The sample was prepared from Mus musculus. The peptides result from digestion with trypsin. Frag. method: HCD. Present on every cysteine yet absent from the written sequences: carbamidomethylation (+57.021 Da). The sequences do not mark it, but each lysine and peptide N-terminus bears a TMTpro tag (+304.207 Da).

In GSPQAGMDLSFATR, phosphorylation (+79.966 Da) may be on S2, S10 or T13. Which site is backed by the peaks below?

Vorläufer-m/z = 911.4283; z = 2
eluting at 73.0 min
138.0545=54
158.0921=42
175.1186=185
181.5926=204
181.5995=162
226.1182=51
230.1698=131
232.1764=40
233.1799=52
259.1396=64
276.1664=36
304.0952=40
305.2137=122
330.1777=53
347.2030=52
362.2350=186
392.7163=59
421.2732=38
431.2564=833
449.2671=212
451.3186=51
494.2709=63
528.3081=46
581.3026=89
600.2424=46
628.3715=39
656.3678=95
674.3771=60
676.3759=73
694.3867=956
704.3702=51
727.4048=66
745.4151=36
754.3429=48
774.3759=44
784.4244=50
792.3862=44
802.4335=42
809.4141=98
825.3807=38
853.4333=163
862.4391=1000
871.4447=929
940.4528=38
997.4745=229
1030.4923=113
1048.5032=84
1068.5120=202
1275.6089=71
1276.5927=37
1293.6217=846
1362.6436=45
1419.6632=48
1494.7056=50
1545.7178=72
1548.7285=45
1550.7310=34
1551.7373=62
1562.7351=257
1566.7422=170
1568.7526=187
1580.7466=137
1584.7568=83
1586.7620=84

The site is S2: GS(ph)PQAGMDLSFATR. y6 at 694.3867, y9 at 997.4745 and y12 at 1293.6217 can be explained by S2 but not by S10. Checked against y6 at 694.3867, y9 at 997.4745 and y12 at 1293.6217: S2 fits, no fit for T13.

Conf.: 99%
Ions assigned:
| m/z | ion |
|---|---|
| 158.0921 | y1-NH3 |
| 175.1186 | y1 |
| 226.1182 | internal PQ |
| 259.1396 | y2-NH3 |
| 276.1664 | y2 |
| 304.0952 | internal GMD |
| 305.2137 | whole tag |
| 330.1777 | y3-NH3 |
| 347.2030 | y3 |
| 362.2350 | b1 |
| 431.2564 | b2-H3PO4 |
| 494.2709 | y4 |
| 528.3081 | b3-H3PO4 |
| 581.3026 | y5 |
| 600.2424 | internal PQAGMD |
| 656.3678 | b4-H3PO4 |
| 676.3759 | y6-H2O |
| 694.3867 | y6 |
| 727.4048 | b5-H3PO4 |
| 754.3429 | b4 |
| 784.4244 | b6-H3PO4 |
| 792.3862 | y7-NH3 |
| 809.4141 | y7 |
| 825.3807 | b5 |
| 862.4391 | prec-H3PO4 2+ |
| 940.4528 | y8 |
| 997.4745 | y9 |
| 1030.4923 | b8-H3PO4 |
| 1068.5120 | y10 |
| 1275.6089 | y12-H2O |
| 1276.5927 | y12-NH3 |
| 1293.6217 | y12 |
| 1362.6436 | y13-H3PO4 |